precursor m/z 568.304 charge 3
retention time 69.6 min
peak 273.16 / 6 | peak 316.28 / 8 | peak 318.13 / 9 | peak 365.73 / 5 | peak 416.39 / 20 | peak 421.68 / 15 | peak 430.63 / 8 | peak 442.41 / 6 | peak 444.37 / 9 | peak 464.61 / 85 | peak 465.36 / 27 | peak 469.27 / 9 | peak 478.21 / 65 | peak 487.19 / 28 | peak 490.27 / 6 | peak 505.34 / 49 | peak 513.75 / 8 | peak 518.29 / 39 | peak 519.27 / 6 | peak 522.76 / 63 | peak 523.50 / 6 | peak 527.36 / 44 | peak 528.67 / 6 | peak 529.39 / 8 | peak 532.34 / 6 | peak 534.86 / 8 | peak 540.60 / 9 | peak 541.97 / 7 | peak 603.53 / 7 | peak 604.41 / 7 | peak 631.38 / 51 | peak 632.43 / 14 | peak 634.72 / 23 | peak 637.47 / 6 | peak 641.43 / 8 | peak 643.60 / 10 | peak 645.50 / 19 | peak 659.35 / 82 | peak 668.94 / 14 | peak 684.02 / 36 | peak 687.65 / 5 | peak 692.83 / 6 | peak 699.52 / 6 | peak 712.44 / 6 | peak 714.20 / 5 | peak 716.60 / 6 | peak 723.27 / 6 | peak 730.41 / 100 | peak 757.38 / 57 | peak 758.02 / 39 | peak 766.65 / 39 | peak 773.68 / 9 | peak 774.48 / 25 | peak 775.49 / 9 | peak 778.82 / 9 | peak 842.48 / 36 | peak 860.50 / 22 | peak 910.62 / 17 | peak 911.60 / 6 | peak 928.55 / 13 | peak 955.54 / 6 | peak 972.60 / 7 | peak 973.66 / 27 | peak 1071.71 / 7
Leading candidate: unknown
Precursor neutral mass: 1701.890 Da

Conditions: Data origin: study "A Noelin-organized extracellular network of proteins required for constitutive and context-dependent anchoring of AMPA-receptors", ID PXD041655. Species in the dataset: Mus musculus and Rattus norvegicus. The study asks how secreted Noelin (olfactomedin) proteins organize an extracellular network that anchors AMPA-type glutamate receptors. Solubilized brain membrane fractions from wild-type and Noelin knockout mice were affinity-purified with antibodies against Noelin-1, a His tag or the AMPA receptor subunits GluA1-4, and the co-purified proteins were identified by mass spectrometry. Sample details: method: Orbitrap Elite, nanoLC-MS/MS, CID top-10, positive; genotype: wild type; treatment: affinity purification with anti-GluA1-4 antibody mix. The peptides result from digestion with trypsin. Fragmentation = CID. MS2 resolution: low (0.5 m/z tolerance).